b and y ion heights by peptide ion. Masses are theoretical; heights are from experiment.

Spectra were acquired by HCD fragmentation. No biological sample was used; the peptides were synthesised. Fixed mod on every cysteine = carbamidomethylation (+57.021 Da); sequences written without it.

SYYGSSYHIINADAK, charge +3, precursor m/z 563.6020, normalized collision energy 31
147.113 12 y1
218.150 46 y2
251.103 25 b2
333.177 4 y3
404.214 2 y4
441.246 15 y8^2+
518.257 12 y5
522.777 4 y9^2+
566.293 5 y10^2+
609.809 14 y11^2+
631.341 24 y6
638.320 66 y12^2+
719.852 100 y13^2+
744.425 24 y7
801.383 2 y14^2+
881.484 23 y8
1044.547 5 y9
1131.579 2 y10
1218.611 2 y11

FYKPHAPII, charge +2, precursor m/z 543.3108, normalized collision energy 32
132.102 23 y1
245.186 22 y2
311.139 36 b2
337.176 6 b5^2+
342.239 75 y3
372.695 37 b6^2+
388.245 6 y7^2+
413.276 22 y4
421.221 50 b7^2+
439.234 6 b3
469.777 10 y8^2+
477.763 29 b8^2+
536.287 4 b4
550.335 17 y5
647.388 32 y6
673.346 24 b5
744.383 100 b6
775.482 61 y7
841.436 7 b7
938.546 23 y8
954.520 17 b8

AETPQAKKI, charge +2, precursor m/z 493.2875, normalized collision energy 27
132.102 3 y1
201.087 83 b2
260.197 14 y2
302.135 35 b3
342.724 43 y6^2+
388.292 5 y3
393.248 76 y7^2+
427.740 12 b8^2+
457.769 7 y8^2+
459.329 8 y4
587.388 6 y5
598.283 5 b6
684.440 100 y6
726.378 3 b7
785.488 44 y7
854.473 9 b8

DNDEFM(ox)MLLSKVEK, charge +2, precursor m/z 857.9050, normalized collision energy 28
147.113 71 y1
230.077 44 b2
276.155 66 y2
345.104 74 b3
375.224 45 y3
474.147 72 b4
503.319 35 y4
547.801 9 y9^2+
590.351 100 y5
621.215 32 b5
621.335 28 y10^2+
670.797 7 b11^2+
685.857 59 y11^2+
703.435 62 y6
743.370 53 y12^2+
800.391 71 y13^2+
816.519 51 y7
899.291 19 b7
1012.375 18 b8
1094.595 95 y9
1125.459 10 b9
1241.663 76 y10
1370.706 21 y11
1439.655 38 b12